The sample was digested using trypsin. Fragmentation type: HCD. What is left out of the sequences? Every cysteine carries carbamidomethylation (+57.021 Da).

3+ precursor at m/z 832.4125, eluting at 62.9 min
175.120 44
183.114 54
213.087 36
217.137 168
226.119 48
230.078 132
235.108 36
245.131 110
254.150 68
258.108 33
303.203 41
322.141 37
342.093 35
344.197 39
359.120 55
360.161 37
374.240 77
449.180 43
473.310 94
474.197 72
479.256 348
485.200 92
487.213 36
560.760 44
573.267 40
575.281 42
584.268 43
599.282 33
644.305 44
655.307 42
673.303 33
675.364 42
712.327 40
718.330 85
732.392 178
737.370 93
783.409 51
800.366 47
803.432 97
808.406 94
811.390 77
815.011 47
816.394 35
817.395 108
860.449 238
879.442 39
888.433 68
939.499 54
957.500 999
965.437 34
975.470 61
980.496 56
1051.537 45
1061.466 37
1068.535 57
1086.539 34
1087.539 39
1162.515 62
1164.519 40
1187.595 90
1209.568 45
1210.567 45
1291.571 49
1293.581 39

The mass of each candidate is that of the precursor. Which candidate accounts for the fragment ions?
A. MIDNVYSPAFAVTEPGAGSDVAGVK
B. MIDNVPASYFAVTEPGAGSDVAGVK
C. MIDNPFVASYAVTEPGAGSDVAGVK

Choose C, MIDNPFVASYAVTEPGAGSDVAGVK.

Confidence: very strong, 99%
Marked peaks: 217.137 a2, 226.119 int PGA, 230.078 int DN, 235.108 int YA, 245.131 b2, 303.203 y3, 322.141 int ASY, 344.197 int PFV, 360.161 b3, 374.240 y4, 473.310 y5, 474.197 b4, 479.256 y11++, 485.200 int PGAGSD, 675.364 y7, 718.330 b6, 732.392 y8, 800.366 b7-NH3, 803.432 y9, 817.395 b7, 860.449 y10, 888.433 b8, 939.499 y11-H2O, 957.500 y11, 975.470 b9, 1068.535 y22++, 1086.539 y12, 1087.539 y12 M+1, 1187.595 y13, 1209.568 b11, 1210.567 b11 M+1